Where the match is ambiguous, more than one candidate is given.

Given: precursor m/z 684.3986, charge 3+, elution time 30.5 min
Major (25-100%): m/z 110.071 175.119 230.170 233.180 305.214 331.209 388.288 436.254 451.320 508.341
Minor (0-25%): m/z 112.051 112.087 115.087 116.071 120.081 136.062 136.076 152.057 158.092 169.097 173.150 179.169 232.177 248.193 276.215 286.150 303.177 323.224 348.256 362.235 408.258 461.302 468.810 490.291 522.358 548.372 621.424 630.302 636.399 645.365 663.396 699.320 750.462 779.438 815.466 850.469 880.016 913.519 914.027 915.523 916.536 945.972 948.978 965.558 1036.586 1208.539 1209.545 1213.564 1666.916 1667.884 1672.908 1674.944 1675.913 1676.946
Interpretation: (tmtpro)-MM(ox)K(tmtpro)AGGTEIGK(tmtpro) (confidence 95%)
Modified residues: a TMTpro tag on the N-terminus, oxidation on M2, a TMTpro tag on K3 and a TMTpro tag on K11
Matched intensity: 23%
Source protein: Zinc finger Ran-binding domain-containing protein 2 (ZRANB2, O95218)
Position in protein: 44-54
Taxon: Homo sapiens
Fragment matches: 305.214 -> whole tag | 451.320 -> y1 | 508.341 -> y2 | 436.254 -> b1 | 621.424 -> y3 | 965.558 -> y7 | 1036.586 -> y8 | 750.462 -> y4 | 408.258 -> a1

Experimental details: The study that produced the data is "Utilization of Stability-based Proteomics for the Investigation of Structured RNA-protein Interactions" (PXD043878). Organism of origin: Homo sapiens. The sample: strain: LNCaP; material: nuclear lysate. The enzyme used for digestion was trypsin. Measured on Orbitrap Exploris 480 (HCD).